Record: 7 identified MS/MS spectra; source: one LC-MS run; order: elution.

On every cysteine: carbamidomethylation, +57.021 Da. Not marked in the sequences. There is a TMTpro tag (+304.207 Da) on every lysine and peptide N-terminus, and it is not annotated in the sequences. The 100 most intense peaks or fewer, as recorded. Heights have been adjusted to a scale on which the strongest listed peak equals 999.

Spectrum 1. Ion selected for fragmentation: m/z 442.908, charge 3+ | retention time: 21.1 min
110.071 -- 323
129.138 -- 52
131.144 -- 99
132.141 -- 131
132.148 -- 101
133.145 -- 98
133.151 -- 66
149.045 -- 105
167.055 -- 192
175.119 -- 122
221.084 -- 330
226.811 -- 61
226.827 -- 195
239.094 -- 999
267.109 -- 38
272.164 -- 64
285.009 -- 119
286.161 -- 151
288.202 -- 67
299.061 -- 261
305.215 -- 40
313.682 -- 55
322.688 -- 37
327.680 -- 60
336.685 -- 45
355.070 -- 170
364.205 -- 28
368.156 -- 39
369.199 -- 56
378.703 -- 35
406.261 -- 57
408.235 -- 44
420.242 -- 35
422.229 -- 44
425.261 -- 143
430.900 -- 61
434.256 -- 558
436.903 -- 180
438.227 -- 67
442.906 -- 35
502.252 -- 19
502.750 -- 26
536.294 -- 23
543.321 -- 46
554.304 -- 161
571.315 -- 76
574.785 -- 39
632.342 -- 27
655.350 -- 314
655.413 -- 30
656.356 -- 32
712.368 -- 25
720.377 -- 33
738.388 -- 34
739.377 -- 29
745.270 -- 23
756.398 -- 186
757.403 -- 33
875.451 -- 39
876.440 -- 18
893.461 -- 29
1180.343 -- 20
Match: EHTTEHLR
Probability correct: 0.99
Mods: only the fixed ones
Neutral mass: 1325.702 Da
Residues whose order the peaks leave open: none
Matched peaks: 175.119 [y1 +R], 288.202 [y2 +L], 425.261 [y3 +H], 554.304 [y4 +E], 655.350 [y5 +T], 756.398 [y6 +T], 378.703 [y6 2+], 893.461 [y7 +H], 434.256 [b1 +E], 571.315 [b2 +H], 286.161 [b2 2+], 336.685 [b3 2+ +T], 408.235 [y3-NH3], 536.294 [y4-H2O], 738.388 [y6-H2O], 739.377 [y6-NH3], 875.451 [y7-H2O], 438.227 [y7-H2O 2+], 327.680 [b3-H2O 2+], 406.261 [a1], 543.321 [a2], 436.903 [precursor-H2O 3+], 442.906 [precursor 3+], 267.109 [int. EH], 368.156 [int. TEH], 110.071 [imm. H], 305.215 [whole tag], 129.138 [reporter ion], 131.144 [reporter ion], 132.141 [reporter ion], 132.148 [reporter ion], 133.145 [reporter ion], 133.151 [reporter ion], 656.356 [y5 13C], 757.403 [y6 13C]

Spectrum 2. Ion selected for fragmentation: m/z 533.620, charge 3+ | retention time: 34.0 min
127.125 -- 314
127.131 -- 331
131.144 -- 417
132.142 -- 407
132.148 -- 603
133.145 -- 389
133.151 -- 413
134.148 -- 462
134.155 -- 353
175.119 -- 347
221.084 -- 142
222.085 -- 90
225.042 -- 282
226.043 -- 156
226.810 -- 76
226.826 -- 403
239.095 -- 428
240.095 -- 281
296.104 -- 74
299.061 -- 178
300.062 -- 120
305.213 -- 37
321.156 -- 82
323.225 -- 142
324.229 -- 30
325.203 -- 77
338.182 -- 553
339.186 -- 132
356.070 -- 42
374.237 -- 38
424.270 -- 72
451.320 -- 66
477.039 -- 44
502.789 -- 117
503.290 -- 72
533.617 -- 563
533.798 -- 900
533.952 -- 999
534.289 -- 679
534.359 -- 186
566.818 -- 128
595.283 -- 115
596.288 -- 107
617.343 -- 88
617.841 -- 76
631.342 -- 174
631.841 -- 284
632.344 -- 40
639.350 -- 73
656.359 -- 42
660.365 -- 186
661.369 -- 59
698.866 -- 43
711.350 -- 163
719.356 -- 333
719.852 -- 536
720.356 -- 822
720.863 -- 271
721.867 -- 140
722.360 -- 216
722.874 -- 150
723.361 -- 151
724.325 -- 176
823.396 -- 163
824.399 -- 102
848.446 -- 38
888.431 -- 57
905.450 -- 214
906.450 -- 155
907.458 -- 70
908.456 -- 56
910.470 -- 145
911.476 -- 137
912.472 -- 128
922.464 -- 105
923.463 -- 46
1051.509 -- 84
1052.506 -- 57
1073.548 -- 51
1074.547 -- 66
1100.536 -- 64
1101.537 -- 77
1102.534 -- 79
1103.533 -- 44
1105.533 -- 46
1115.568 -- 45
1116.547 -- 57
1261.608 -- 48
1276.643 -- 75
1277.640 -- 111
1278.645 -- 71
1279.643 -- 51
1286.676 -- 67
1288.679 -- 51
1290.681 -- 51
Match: SREVVEQEYR
Probability correct: 0.99
Mods: only the fixed ones
Neutral mass: 1597.838 Da
Residues whose order the peaks leave open: S1-R2
Matched peaks: 175.119 [y1 +R], 338.182 [y2 +Y], 595.283 [y4 +QE], 724.325 [y5 +E], 823.396 [y6 +V], 922.464 [y7 +V], 1051.509 [y8 +E], 502.789 [b6 2+], 566.818 [b7 2+ +Q], 631.342 [b8 2+ +E], 321.156 [y2-NH3], 660.365 [b3-NH3], 533.617 [precursor 3+], 305.213 [whole tag], 127.125 [reporter ion], 127.131 [reporter ion], 131.144 [reporter ion], 132.142 [reporter ion], 132.148 [reporter ion], 133.145 [reporter ion], 133.151 [reporter ion], 134.148 [reporter ion], 134.155 [reporter ion], 339.186 [y2 13C], 503.290 [b6 2+ 13C], 533.952 [precursor 3+ 13C], 534.289 [precursor 3+ 13C2], 661.369 [b3-NH3 13C], 824.399 [y6 13C], 923.463 [y7 13C], 1052.506 [y8 13C]

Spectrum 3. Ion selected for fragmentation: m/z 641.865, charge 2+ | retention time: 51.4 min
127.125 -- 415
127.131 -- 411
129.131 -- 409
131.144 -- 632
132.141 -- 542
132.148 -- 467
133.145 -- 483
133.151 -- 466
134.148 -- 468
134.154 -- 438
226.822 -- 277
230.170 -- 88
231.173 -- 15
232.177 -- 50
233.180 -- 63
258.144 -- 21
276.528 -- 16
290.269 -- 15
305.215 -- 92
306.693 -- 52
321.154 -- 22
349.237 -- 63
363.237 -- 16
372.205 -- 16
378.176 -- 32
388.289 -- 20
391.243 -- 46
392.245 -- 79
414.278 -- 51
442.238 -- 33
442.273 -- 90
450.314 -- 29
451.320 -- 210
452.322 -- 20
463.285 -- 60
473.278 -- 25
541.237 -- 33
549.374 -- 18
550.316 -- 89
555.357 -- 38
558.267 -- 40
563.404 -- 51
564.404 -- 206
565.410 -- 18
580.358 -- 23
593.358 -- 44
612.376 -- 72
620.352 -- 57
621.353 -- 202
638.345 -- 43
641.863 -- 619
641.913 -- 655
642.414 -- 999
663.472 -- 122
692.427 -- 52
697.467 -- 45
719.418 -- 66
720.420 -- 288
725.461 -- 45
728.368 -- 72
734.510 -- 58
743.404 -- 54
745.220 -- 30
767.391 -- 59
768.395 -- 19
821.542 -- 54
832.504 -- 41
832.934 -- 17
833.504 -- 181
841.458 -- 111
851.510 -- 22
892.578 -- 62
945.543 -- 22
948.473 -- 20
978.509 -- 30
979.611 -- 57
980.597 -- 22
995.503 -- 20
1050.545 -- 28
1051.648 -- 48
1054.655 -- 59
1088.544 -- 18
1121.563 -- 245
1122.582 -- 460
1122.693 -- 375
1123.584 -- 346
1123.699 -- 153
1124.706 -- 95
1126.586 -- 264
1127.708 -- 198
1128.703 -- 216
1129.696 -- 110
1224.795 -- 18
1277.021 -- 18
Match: HLGIYGYR
Probability correct: 0.90
Mods: only the fixed ones
Neutral mass: 1281.715 Da
Residues whose order the peaks leave open: Y5-G6, Y7-R8
Matched peaks: 558.267 [y4], 728.368 [y6 +GI], 841.458 [y7 +L], 442.273 [b1 +H], 555.357 [b2 +L], 612.376 [b3 +G], 725.461 [b4 +I], 363.237 [b4 2+], 945.543 [b6 +YG], 473.278 [b6 2+], 321.154 [y2-NH3], 378.176 [y3-NH3], 541.237 [y4-NH3], 414.278 [a1], 697.467 [a4], 641.863 [precursor 2+], 305.215 [whole tag], 127.125 [reporter ion], 127.131 [reporter ion], 129.131 [reporter ion], 131.144 [reporter ion], 132.141 [reporter ion], 132.148 [reporter ion], 133.145 [reporter ion], 133.151 [reporter ion], 134.148 [reporter ion], 134.154 [reporter ion]
Probably co-isolated: SASAVLK (2+, m/z 642.41): 451.320 [y1], 463.285 [b2], 550.316 [b3], 564.404 [y2], 621.353 [b4], 663.472 [y3], 720.420 [b5], 734.510 [y4], 821.542 [y5], 833.504 [b6], 892.578 [y6]

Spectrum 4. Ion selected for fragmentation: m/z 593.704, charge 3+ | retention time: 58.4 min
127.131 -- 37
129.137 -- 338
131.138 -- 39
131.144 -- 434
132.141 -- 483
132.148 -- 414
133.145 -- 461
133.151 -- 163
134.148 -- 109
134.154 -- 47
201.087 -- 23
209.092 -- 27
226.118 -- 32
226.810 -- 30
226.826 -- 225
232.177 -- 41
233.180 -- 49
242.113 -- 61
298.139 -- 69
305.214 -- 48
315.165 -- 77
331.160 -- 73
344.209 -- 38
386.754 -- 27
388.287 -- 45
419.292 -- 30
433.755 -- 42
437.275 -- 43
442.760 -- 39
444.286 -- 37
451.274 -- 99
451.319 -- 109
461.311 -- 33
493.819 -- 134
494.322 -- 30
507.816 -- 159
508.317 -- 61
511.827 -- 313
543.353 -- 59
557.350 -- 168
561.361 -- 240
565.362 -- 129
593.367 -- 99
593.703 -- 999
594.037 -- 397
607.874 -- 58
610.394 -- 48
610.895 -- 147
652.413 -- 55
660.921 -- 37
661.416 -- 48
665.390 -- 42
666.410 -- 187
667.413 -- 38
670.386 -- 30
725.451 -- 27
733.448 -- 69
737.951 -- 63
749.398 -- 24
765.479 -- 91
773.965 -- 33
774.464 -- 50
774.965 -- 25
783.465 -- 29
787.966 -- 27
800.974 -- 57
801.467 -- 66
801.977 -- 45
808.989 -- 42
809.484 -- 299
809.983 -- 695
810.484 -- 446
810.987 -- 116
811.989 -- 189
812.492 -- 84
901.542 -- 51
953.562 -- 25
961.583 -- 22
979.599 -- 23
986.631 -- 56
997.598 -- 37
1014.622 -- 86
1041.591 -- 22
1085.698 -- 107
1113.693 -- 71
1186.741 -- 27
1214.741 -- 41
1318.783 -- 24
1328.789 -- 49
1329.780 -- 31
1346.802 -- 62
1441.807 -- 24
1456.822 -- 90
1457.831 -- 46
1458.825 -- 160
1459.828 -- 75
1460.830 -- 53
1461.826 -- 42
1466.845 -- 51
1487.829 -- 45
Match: RPEITLVTNK
Probability correct: 0.99
Mods: only the fixed ones
Neutral mass: 1778.090 Da
Residues whose order the peaks leave open: P2-E3, I4-T5
Matched peaks: 451.319 [y1 +K], 565.362 [y2 +N], 666.410 [y3 +T], 765.479 [y4 +V], 1318.783 [y9], 461.311 [b1 +R], 344.209 [b3 2+ +PE], 901.542 [b5 +IT], 451.274 [b5 2+], 1014.622 [b6 +L], 507.816 [b6 2+], 1113.693 [b7 +V], 557.350 [b7 2+], 1214.741 [b8 +T], 607.874 [b8 2+], 1328.789 [b9 +N], 670.386 [b3-NH3], 783.465 [b4-NH3], 442.760 [b5-NH3 2+], 997.598 [b6-NH3], 986.631 [a6], 1085.698 [a7], 1186.741 [a8], 593.703 [precursor 3+], 315.165 [int. VTN], 305.214 [whole tag], 127.131 [reporter ion], 129.137 [reporter ion], 131.138 [reporter ion], 131.144 [reporter ion], 132.141 [reporter ion], 132.148 [reporter ion], 133.145 [reporter ion], 133.151 [reporter ion], 134.148 [reporter ion], 134.154 [reporter ion], 508.317 [b6 2+ 13C], 594.037 [precursor 3+ 13C], 667.413 [y3 13C]

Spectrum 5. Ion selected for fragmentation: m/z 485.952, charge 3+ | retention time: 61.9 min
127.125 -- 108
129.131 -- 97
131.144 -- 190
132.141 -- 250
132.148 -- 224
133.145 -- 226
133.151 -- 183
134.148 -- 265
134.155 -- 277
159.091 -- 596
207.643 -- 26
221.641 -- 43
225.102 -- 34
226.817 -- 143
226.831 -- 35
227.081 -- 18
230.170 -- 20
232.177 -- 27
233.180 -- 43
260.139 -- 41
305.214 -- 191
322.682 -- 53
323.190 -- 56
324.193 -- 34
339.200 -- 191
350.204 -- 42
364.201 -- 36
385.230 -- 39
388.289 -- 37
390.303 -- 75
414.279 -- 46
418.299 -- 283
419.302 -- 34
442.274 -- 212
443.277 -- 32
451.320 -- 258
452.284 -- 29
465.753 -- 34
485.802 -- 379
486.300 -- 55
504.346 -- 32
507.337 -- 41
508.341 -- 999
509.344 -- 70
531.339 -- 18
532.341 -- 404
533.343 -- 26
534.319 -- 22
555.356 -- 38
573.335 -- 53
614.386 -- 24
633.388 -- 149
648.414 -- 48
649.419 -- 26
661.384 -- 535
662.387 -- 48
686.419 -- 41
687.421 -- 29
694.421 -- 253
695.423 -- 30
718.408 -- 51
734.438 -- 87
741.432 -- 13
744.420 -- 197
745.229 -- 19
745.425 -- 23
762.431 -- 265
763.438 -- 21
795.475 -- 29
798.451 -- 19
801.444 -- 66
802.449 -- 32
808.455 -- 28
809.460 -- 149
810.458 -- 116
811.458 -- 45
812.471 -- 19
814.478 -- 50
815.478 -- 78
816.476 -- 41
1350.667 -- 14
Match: LNETWGK
Probability correct: 0.99
Mods: only the fixed ones
Neutral mass: 1454.834 Da
Residues whose order the peaks leave open: none
Matched peaks: 451.320 [y1 +K], 508.341 [y2 +G], 694.421 [y3 +W], 795.475 [y4 +T], 418.299 [b1 +L], 532.341 [b2 +N], 661.384 [b3 +E], 762.431 [b4 +T], 339.200 [y3-NH3 2+], 744.420 [b4-H2O], 390.303 [a1], 504.346 [a2], 633.388 [a3], 734.438 [a4], 159.091 [imm. W], 305.214 [whole tag], 127.125 [reporter ion], 129.131 [reporter ion], 131.144 [reporter ion], 132.141 [reporter ion], 132.148 [reporter ion], 133.145 [reporter ion], 133.151 [reporter ion], 134.148 [reporter ion], 134.155 [reporter ion], 419.302 [b1 13C], 509.344 [y2 13C], 533.343 [b2 13C], 662.387 [b3 13C], 695.423 [y3 13C], 745.425 [b4-H2O 13C], 763.438 [b4 13C]
Probably co-isolated: HLVDLSTPLR (3+, m/z 485.63): 486.300 [y4], 555.356 [b2], 573.335 [y5], 686.419 [y6], 801.444 [y7]

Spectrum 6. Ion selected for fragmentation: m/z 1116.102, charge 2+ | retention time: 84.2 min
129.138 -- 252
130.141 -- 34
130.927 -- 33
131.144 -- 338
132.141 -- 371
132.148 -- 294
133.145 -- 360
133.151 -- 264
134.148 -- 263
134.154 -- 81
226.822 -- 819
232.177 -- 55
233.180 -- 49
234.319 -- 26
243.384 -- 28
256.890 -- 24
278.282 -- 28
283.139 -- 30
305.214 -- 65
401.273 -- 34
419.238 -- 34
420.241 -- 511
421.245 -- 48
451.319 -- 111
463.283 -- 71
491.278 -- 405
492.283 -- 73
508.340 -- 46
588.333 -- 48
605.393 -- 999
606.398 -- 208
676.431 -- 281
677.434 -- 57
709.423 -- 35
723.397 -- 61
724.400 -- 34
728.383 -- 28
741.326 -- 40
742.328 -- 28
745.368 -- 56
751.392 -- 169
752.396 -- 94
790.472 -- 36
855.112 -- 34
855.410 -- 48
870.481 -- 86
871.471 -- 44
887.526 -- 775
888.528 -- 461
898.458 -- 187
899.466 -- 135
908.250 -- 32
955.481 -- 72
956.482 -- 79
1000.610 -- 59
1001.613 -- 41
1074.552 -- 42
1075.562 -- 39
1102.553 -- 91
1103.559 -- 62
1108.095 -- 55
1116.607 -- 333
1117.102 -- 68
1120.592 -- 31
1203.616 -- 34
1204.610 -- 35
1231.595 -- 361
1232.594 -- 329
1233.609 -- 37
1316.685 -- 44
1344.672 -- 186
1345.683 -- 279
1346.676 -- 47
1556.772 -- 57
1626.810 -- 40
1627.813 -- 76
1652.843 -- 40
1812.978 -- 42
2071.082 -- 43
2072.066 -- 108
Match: DAPYFGFEIPNAPGK
Probability correct: 0.99
Mods: only the fixed ones
Neutral mass: 2230.189 Da
Residues whose order the peaks leave open: none
Matched peaks: 451.319 [y1 +K], 508.340 [y2 +G], 605.393 [y3 +P], 676.431 [y4 +A], 790.472 [y5 +N], 887.526 [y6 +P], 1000.610 [y7 +I], 420.241 [b1 +D], 491.278 [b2 +A], 588.333 [b3 +P], 751.392 [b4 +Y], 898.458 [b5 +F], 955.481 [b6 +G], 1102.553 [b7 +F], 1231.595 [b8 +E], 1344.672 [b9 +I], 1626.810 [b12 +PNA], 463.283 [a2], 723.397 [a4], 1074.552 [a7], 1316.685 [a9], 283.139 [int. PNA], 741.326 [int. PYFGFE], 305.214 [whole tag], 129.138 [reporter ion], 130.141 [reporter ion], 131.144 [reporter ion], 132.141 [reporter ion], 132.148 [reporter ion], 133.145 [reporter ion], 133.151 [reporter ion], 134.148 [reporter ion], 134.154 [reporter ion], 421.245 [b1 13C], 492.283 [b2 13C], 606.398 [y3 13C], 677.434 [y4 13C], 724.400 [a4 13C], 742.328 [int. PYFGFE 13C], 752.396 [b4 13C], 888.528 [y6 13C], 899.466 [b5 13C], 956.482 [b6 13C], 1001.613 [y7 13C], 1075.562 [a7 13C], 1103.559 [b7 13C], 1232.594 [b8 13C], 1345.683 [b9 13C], 1346.676 [b9 13C2], 1627.813 [b12 13C]

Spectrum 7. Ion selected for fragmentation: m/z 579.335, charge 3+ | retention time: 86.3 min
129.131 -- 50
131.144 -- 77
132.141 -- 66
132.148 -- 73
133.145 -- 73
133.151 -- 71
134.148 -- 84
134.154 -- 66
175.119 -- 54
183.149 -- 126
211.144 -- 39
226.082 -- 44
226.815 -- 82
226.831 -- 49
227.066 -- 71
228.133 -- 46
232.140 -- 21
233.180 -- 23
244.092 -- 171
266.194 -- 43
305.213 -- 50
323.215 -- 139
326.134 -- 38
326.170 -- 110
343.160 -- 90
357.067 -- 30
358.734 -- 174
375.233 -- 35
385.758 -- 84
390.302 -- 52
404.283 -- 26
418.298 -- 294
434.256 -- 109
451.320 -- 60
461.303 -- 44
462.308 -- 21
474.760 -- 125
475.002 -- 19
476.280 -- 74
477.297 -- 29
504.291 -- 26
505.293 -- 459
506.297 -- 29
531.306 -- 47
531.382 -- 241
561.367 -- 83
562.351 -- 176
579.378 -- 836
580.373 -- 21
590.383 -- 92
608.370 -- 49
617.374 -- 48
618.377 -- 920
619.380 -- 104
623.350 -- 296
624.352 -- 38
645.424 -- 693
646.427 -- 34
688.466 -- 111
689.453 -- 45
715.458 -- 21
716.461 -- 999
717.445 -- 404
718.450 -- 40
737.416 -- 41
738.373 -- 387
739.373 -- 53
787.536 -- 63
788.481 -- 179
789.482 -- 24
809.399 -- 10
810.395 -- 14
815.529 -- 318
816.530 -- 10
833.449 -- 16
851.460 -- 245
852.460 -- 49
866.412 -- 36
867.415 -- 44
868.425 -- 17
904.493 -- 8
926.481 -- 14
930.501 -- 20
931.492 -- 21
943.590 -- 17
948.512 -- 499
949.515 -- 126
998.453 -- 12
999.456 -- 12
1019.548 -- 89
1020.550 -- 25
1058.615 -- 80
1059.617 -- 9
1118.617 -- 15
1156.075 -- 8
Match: EALVAPLDFTSLR
Probability correct: 0.99
Mods: only the fixed ones
Neutral mass: 1734.983 Da
Residues whose order the peaks leave open: S11-L12
Matched peaks: 175.119 [y1 +R], 375.233 [y3 +SL], 476.280 [y4 +T], 623.350 [y5 +F], 738.373 [y6 +D], 851.460 [y7 +L], 948.512 [y8 +P], 474.760 [y8 2+], 1019.548 [y9 +A], 1118.617 [y10 +V], 434.256 [b1 +E], 505.293 [b2 +A], 618.377 [b3 +L], 717.445 [b4 +V], 788.481 [b5 +A], 833.449 [y7-H2O], 930.501 [y8-H2O], 931.492 [y8-NH3], 477.297 [a2], 590.383 [a3], 689.453 [a4], 183.149 [int. PL-CO], 211.144 [int. PL], 326.170 [int. PLD], 305.213 [whole tag], 129.131 [reporter ion], 131.144 [reporter ion], 132.141 [reporter ion], 132.148 [reporter ion], 133.145 [reporter ion], 133.151 [reporter ion], 134.148 [reporter ion], 134.154 [reporter ion], 506.297 [b2 13C], 619.380 [b3 13C], 624.352 [y5 13C], 718.450 [b4 13C], 739.373 [y6 13C], 789.482 [b5 13C], 852.460 [y7 13C], 949.515 [y8 13C], 1020.550 [y9 13C]

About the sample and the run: The proteins were cleaved with trypsin. The instrument used was Orbitrap Fusion Lumos.